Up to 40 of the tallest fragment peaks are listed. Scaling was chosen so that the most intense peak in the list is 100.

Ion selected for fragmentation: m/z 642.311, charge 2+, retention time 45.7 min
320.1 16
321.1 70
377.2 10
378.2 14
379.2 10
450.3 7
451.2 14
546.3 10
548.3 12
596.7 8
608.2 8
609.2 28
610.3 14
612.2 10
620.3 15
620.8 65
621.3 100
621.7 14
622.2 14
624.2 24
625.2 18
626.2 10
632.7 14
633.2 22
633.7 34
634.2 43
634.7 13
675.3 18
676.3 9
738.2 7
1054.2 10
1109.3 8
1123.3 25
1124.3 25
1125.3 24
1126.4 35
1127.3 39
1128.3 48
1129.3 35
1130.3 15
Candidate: [TMTpro]-GAIENC[Carbamidomethyl]C[Carbamidomethyl]R 90%
Modified residues: a TMTpro tag on the N-terminus, carbamidomethylation on C6 and carbamidomethylation on C7; Theoretical neutral mass: 1282.6083 Da; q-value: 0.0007; From protein: Insulin-like growth factor 2 mRNA-binding protein 1 (IGF2BP1, Q9NZI8)
Explained peaks: y4 (609.2) | y5 +E (738.2) | b3 +[TMTpro]-GAI (546.3) | b4 +E (675.3) | b7 +NC[Carbamidomethyl]C[Carbamidomethyl] (1109.3) | prec-H2O++ (633.7) | prec-NH3++ (634.2) | y4 M+1 (610.3) | b4 M+1 (676.3)

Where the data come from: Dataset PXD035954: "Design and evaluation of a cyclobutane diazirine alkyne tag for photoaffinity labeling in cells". Taxon: Homo sapiens. The sample was digested using trypsin. Tandem mass spectra were obtained on Orbitrap Fusion Lumos by means of CID fragmentation. Fragment masses are of low resolution, good to about 0.5 m/z.